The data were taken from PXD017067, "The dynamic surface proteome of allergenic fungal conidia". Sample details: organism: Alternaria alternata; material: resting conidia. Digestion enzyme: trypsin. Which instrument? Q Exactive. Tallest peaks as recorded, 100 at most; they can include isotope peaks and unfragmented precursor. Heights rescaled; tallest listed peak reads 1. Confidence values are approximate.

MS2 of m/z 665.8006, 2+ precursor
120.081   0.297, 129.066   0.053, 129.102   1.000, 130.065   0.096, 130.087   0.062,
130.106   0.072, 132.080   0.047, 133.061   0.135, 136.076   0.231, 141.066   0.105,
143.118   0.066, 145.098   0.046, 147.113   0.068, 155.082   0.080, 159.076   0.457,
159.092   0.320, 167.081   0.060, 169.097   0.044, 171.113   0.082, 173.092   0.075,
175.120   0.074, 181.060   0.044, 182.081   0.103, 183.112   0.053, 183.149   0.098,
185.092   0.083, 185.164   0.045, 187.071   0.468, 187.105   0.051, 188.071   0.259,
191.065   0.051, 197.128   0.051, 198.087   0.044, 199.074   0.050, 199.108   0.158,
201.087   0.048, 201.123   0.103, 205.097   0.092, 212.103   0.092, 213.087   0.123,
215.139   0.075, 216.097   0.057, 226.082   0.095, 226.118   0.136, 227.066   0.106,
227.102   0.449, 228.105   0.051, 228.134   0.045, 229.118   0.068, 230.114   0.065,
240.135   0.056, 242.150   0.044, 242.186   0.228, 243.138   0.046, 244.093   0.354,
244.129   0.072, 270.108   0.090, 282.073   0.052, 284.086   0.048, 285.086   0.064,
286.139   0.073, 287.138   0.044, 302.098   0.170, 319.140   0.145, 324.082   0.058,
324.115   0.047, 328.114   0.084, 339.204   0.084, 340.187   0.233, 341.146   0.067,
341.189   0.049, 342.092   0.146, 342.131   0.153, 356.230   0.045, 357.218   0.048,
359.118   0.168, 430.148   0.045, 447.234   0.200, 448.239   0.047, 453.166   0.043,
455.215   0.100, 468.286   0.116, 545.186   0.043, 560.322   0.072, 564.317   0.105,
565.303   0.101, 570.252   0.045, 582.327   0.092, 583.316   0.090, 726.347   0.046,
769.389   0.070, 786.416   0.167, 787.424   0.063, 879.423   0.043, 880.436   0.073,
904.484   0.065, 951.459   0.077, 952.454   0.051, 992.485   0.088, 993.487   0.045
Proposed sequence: DADQDPELKNW (99%)
Monoisotopic mass: 1329.5837 Da
Cleavages seen: 7 of 10
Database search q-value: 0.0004
From protein: Uncharacterized protein (AA0117_g10769, A0A177DVY5)
Measured neutral mass: 1329.587 Da
Residues the ladder does not order: D1-A2, Q4-D5, P6-E7
Fragment annotation: 159.076 a2, 159.092 W immonium, 187.071 b2, 205.097 y1, 284.086 b3-18, 302.098 b3, 319.140 y2, 340.187 int(PEL), 341.146 int(QDP), 341.189 int(PEL) isotope, 342.131 int(DPE), 356.230 int(LKN), 359.118 int(DQD), 447.234 y3, 448.239 y3 isotope, 455.215 int(DPEL), 545.186 b5, 560.322 y4, 582.327 int(PELKN), 769.389 y6-17, 786.416 y6, 787.424 y6 isotope